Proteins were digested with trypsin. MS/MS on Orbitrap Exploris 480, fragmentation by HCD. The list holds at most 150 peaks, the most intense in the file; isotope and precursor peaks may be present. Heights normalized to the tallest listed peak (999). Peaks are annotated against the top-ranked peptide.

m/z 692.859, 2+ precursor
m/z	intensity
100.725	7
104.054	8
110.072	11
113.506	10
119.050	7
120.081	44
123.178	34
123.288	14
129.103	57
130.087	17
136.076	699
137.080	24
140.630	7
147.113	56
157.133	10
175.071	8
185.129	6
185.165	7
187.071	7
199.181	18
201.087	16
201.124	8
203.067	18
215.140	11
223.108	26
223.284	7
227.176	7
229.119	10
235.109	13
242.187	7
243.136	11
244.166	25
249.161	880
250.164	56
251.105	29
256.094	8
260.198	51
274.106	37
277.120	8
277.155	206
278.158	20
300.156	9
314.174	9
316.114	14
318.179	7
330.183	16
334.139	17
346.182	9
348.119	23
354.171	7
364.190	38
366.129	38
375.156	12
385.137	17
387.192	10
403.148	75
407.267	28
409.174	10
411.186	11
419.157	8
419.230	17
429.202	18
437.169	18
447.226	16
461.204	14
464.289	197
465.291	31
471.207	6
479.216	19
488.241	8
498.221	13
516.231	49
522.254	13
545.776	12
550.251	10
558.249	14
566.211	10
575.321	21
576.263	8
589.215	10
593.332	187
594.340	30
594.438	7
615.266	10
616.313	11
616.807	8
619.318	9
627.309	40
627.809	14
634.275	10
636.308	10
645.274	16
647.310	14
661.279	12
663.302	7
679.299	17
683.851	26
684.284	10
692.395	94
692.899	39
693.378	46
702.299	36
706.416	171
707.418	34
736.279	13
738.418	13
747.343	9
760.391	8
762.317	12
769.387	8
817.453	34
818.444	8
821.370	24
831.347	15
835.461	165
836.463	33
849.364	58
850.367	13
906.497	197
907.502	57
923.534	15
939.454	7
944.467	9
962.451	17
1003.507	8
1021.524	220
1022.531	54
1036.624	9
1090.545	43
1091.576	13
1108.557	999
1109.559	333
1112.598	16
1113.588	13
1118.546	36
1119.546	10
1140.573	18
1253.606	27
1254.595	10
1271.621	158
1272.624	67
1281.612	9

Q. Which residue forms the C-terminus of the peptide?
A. K, lysine.

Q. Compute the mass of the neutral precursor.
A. Computed: 1383.703 Da. Method: (m/z − 1.00728) × 2.

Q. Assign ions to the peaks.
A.
ion	m/z
y1 +K	147.113
y2 +L	260.198
y3 +F	407.267
y4 +G	464.289
y5 +E	593.332
y6 +I	706.416
y7 +E	835.461
y8 +A	906.497
y9 +D	1021.524
y10 +S	1108.557
y11 +Y	1271.621
y11++	636.308
b2 +LY	277.155
b3 +S	364.190
b4 +D	479.216
b5 +A	550.251
b6 +E	679.299
y1-H2O	129.103
y1-NH3	130.087
y2-H2O	242.187
y5-H2O	575.321
y7-H2O	817.453
y9-H2O	1003.507
y10-H2O	1090.545
y10-H2O++	545.776
y11-H2O	1253.606
y11-H2O++	627.309
b3-H2O	346.182
b4-H2O	461.204
b6-H2O	661.279
a2	249.161
prec-H2O++	683.851
int SD-CO	175.071
int DA	187.071
int AE	201.087
int SD	203.067
int EI-CO	215.140
int YS-CO	223.108
int EI	243.136
int YS	251.105
int SDA-H2O	256.094
int SDA	274.106
int IEG	300.156
int AEI	314.174
int DAE	316.114
int EGF	334.139
int YSD-H2O	348.119
int YSD	366.129
int SDAE	403.148
int DAEI	429.202
int YSDA	437.169
int IEGF	447.226
immonium F	120.081
immonium Y	136.076
immonium Y iso1	137.080
a2 iso1	250.164
b2 iso1	278.158
y4 iso1	465.291
y5 iso1	594.340
y11-H2O++ iso1	627.809
y6 iso1	707.418
y7 iso1	836.463
y8 iso1	907.502
y9 iso1	1022.531
y10 iso1	1109.559
y11 iso1	1272.624

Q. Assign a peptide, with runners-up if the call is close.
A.
#1 LYSDAEIEGFLK, probability 99%

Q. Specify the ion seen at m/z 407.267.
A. Ion: y3. m/z: 407.267. Corresponds to the last 3 residues (FLK), charge 1+.